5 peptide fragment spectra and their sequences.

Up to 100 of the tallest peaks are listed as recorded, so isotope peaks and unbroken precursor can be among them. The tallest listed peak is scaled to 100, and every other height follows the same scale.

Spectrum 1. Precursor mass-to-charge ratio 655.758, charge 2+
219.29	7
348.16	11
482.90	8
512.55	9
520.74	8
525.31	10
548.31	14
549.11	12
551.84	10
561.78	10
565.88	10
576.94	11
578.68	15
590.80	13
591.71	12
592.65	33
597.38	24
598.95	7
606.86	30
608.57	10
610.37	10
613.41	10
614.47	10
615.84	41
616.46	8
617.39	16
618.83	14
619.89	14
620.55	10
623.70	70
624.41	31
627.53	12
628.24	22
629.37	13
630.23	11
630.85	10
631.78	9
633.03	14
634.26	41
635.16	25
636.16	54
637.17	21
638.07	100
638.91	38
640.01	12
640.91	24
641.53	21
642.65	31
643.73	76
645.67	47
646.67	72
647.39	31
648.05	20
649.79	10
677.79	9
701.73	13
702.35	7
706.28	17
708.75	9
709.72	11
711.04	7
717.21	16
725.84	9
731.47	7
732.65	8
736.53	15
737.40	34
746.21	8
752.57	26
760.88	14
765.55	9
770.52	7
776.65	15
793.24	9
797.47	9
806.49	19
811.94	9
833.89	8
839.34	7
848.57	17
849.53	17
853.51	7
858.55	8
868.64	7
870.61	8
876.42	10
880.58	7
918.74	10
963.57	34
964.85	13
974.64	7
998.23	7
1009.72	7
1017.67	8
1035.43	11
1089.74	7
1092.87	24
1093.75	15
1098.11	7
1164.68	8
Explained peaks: 848.57 is y8, 963.57 is y9 +D, 1092.87 is y10 +E, 219.29 is b2 +M[+15.9949]A, 592.65 is b5 +EDE, 1164.68 is b11, 1017.67 is b10-H2O, 646.67 is parent-H2O 2+, 1093.75 is y10 iso1
Possible peptides:
* M[+15.9949]AEDEDGDGVEK (90%)
Matched intensity: 12%

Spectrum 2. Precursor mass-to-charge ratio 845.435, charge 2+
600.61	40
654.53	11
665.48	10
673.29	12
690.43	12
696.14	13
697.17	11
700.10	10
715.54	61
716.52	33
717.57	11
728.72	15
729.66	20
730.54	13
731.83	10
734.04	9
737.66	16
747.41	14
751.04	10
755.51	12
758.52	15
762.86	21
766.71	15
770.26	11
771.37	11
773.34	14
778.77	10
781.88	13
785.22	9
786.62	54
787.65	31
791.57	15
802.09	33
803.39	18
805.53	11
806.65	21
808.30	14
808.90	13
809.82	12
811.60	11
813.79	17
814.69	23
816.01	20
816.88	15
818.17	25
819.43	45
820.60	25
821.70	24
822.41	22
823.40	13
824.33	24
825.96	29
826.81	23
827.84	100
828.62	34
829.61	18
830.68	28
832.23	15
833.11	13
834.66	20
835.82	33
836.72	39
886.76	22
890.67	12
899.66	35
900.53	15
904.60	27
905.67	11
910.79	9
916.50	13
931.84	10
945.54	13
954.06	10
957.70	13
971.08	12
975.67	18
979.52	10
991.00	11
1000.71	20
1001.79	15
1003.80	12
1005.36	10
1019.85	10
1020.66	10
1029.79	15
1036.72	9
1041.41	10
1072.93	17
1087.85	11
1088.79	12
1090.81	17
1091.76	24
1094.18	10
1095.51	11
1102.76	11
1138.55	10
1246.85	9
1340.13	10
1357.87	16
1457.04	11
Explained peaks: 600.61 is y6, 715.54 is y7 +D, 786.62 is y8 +A, 899.66 is y9 +L, 1000.71 is y10 +T, 690.43 is b7, 791.57 is b8 +T, 904.60 is b9 +L, 975.67 is b10 +A, 1357.87 is b14, 836.72 is parent-H2O 2+, 716.52 is y7 iso1, 787.65 is y8 iso1, 900.53 is y9 iso1, 905.67 is b9 iso1, 1001.79 is y10 iso1
Possible peptides:
* TDLGDTSTLADPAVVSK (99%)
Matched intensity: 24%

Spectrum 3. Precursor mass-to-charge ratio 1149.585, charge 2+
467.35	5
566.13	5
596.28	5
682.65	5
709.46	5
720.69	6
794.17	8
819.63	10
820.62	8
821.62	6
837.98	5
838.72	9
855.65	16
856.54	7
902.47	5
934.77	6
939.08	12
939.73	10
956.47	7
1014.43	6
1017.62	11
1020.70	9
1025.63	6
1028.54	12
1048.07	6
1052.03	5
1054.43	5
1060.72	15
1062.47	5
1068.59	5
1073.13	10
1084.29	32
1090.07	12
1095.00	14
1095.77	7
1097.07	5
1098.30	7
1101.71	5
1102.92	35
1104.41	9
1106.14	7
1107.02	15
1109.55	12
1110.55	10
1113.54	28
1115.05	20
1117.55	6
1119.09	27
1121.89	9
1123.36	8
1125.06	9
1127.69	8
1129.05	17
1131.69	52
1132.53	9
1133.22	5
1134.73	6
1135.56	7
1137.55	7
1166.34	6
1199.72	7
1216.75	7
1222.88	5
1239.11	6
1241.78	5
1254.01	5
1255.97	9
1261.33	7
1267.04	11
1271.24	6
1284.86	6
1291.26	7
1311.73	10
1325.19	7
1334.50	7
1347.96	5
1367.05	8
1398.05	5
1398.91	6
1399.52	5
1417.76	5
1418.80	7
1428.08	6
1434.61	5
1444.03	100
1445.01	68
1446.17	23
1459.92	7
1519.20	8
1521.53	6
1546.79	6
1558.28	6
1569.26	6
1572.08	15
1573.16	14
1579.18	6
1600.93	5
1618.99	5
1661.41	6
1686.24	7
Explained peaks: 720.69 is y6, 819.63 is y7 +V, 1060.72 is y9 +QI, 1131.69 is y10 +A, 1444.03 is y13 +PSQ, 1572.08 is y14 +Q, 855.65 is b7, 1579.18 is b14, 1241.78 is y11-H2O, 467.35 is b4-H2O, 709.46 is b6-H2O, 838.72 is b7-NH3, 934.77 is b8-H2O, 856.54 is b7 iso1, 1132.53 is y10 iso1, 1445.01 is y13 iso1, 1573.16 is y14 iso1
Possible peptides:
* ENLQELQPSQAQIVLDSETR (90%)
Matched intensity: 32%

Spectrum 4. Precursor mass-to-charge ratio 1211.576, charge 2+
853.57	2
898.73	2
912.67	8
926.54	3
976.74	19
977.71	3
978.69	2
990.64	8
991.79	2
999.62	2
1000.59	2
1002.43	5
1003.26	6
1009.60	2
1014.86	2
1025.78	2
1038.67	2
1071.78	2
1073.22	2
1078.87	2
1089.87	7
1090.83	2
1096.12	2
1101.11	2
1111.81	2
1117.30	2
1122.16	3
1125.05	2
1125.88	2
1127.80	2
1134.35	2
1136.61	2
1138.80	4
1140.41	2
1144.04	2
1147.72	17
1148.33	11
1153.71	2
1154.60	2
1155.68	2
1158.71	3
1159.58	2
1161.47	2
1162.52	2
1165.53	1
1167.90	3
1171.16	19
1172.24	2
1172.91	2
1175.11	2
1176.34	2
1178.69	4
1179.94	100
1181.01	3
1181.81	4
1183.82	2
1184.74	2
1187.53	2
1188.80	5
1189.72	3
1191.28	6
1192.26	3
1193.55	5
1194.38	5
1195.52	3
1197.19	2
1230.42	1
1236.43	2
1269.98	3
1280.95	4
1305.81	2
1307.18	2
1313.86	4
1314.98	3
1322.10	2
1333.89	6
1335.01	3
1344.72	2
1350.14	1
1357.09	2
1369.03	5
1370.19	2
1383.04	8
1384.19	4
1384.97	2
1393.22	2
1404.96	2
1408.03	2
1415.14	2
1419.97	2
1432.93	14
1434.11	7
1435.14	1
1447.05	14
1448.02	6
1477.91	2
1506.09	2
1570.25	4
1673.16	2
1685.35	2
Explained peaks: 976.74 is y8, 1089.87 is y9 +I, 1188.80 is y10 +V, 1432.93 is y12 +PF, 990.64 is b8, 1333.89 is b11 +PFV, 1447.05 is b12 +I, 977.71 is y8 iso1, 991.79 is b8 iso1, 1090.83 is y9 iso1, 1189.72 is y10 iso1, 1335.01 is b11 iso1, 1434.11 is y12 iso1, 1448.02 is b12 iso1
Possible peptides:
* FLQM[+15.9949]SDDHPFVIPEM[+15.9949]EVSLR (90%)
Matched intensity: 22%

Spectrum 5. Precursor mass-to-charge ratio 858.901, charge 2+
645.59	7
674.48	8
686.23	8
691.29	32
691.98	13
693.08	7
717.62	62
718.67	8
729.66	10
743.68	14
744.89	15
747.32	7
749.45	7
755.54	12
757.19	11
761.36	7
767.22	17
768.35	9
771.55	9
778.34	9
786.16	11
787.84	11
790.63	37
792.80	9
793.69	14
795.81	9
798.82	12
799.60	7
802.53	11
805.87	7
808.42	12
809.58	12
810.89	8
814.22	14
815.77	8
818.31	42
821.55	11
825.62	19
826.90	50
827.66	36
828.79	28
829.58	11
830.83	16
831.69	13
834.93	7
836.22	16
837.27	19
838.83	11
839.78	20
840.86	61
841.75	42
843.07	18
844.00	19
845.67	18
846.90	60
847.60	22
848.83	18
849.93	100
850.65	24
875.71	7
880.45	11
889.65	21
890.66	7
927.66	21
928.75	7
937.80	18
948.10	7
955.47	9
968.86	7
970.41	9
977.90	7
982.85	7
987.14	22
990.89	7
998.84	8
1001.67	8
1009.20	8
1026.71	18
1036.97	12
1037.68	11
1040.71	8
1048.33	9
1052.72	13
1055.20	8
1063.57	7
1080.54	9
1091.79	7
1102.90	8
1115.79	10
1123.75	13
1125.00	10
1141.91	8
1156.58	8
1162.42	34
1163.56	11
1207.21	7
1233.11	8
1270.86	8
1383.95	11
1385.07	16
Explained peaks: 691.29 is y6, 790.63 is y7 +V, 889.65 is y8 +V, 1052.72 is y9 +Y, 1123.75 is y10 +A, 1270.86 is y11 +M[+15.9949], 927.66 is b8, 1026.71 is b9 +V, 674.48 is y6-NH3, 849.93 is parent-H2O 2+, 890.66 is y8 iso1, 928.75 is b8 iso1
Possible peptides:
* DALFM[+15.9949]AYVVQDGESR (90%)
Matched intensity: 18%

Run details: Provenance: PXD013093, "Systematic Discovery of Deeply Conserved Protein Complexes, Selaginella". In terms of species, the sample is from Selaginella moellendorffii. Digest: trypsin. The peptides were measured on Orbitrap Fusion Lumos. Expect fragment mass errors of up to 0.5 m/z.